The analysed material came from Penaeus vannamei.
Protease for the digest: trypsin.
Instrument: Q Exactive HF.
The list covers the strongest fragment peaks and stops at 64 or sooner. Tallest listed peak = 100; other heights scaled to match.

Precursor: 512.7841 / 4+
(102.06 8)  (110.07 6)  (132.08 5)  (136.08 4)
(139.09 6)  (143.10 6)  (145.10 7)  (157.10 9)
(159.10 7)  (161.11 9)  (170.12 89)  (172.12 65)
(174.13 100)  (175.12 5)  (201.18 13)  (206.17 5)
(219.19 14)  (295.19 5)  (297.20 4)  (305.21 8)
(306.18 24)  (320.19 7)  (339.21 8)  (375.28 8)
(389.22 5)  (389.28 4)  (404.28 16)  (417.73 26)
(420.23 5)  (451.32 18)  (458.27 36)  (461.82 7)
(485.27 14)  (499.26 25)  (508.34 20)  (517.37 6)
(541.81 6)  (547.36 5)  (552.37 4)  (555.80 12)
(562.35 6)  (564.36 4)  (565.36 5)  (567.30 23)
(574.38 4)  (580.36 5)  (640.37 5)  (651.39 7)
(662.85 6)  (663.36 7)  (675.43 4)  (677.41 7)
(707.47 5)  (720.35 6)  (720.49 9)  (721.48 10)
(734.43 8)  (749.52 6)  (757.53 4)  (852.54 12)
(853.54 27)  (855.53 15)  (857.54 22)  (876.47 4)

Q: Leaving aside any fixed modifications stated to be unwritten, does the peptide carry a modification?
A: Yes (an iTRAQ 8-plex tag on K16).

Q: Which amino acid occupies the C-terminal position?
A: Residue: lysine (K).

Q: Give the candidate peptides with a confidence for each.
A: IRDAIAHGYIVDSEGK(+304.21) (very high, 99%)

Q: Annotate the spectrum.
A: 102.06 (Imm-E), 110.07 (Imm-H), 136.08 (Imm-Y), 305.21 (intact tag), 389.22 (b7++), 417.73 (b8++), 451.32 (y1+), 499.26 (b9++), 508.34 (y2+), 555.80 (b10++), 640.37 (b6+), 662.85 (b12++)